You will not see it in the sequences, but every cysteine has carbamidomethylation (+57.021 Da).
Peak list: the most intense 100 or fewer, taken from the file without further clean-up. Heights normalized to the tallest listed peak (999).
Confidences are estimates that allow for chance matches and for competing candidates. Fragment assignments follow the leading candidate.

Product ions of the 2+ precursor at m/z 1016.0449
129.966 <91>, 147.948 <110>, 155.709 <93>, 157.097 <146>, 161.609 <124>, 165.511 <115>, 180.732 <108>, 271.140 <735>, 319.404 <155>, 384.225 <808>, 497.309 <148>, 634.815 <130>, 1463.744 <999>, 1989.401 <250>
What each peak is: 1463.744 = y13, 157.097 = b1 +[+43.0058]-I, 271.140 = b2 +N, 384.225 = b3 +L, 497.309 = b4 +I
Suggested sequence: [+43.0058]-INLIAPPLYVMTTSTPEK
Certainty: 0.35
Measured neutral mass: 2030.075 Da

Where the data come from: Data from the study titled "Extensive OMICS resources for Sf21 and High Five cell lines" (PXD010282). The study's record names Spodoptera frugiperda and Trichoplusia ni. Sample details: strain: High Five; material: cells; extract: tryptic peptides, high pH reversed-phase prefractionated; method: MaxQuant Andromeda peak list, HCD FTMS. Protein digestion was performed with trypsin. Fragment m/z values are singly charged equivalents where a charge could be assigned, and as recorded otherwise.